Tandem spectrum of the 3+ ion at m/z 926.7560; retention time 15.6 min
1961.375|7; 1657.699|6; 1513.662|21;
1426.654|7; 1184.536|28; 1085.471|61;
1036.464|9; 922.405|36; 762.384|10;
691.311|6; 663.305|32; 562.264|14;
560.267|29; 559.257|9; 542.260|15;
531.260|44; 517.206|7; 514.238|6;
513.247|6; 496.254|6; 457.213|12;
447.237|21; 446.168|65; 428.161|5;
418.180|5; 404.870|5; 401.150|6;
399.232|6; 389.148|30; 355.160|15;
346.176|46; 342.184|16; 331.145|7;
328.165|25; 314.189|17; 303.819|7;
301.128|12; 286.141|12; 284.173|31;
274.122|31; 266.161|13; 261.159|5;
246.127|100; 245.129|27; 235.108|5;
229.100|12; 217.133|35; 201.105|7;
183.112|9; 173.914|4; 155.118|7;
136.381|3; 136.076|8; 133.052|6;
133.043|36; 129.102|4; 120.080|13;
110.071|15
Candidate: C[+57.0215]LDGIPFTVDFSNQVYC[+57.0215]VTDYHK
Match probability: 99%
Mods: carbamidomethylation on C1 and carbamidomethylation on C17
Calculated monoisotopic mass: 2777.2465 Da
Bonds covered: 14 of 22
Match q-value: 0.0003
Assigned peaks:
1961.375|7 = ?; 1657.699|6 = ?; 1513.662|21 = y12;
1426.654|7 = y11; 1184.536|28 = y9; 1085.471|61 = y8;
1036.464|9 = ?; 922.405|36 = y7; 762.384|10 = y6;
691.311|6 = ?; 663.305|32 = y5; 562.264|14 = y4;
560.267|29 = internal PFTVD; 559.257|9 = b5; 542.260|15 = ?;
531.260|44 = a5; 517.206|7 = internal TDYH; 514.238|6 = ?;
513.247|6 = ?; 496.254|6 = ?; 457.213|12 = ?;
447.237|21 = y3; 446.168|65 = b4; 428.161|5 = b4-18;
418.180|5 = ?; 404.870|5 = ?; 401.150|6 = ?;
399.232|6 = ?; 389.148|30 = b3; 355.160|15 = ?;
346.176|46 = internal PFT; 342.184|16 = ?; 331.145|7 = ?;
328.165|25 = internal PFT-18; 314.189|17 = ?; 303.819|7 = ?;
301.128|12 = internal YH; 286.141|12 = internal LDG; 284.173|31 = y2;
274.122|31 = b2; 266.161|13 = y2-18; 261.159|5 = ?;
246.127|100 = a2; 245.129|27 = internal PF; 235.108|5 = internal FS;
229.100|12 = ?; 217.133|35 = internal PF-28; 201.105|7 = ?;
183.112|9 = ?; 173.914|4 = ?; 155.118|7 = ?;
136.381|3 = ?; 136.076|8 = imm. Y; 133.052|6 = ?;
133.043|36 = a1; 129.102|4 = y1-18; 120.080|13 = imm. F;
110.071|15 = imm. H

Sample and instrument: Peptides were generated by digestion with trypsin. The measurements were made on Orbitrap Fusion Lumos.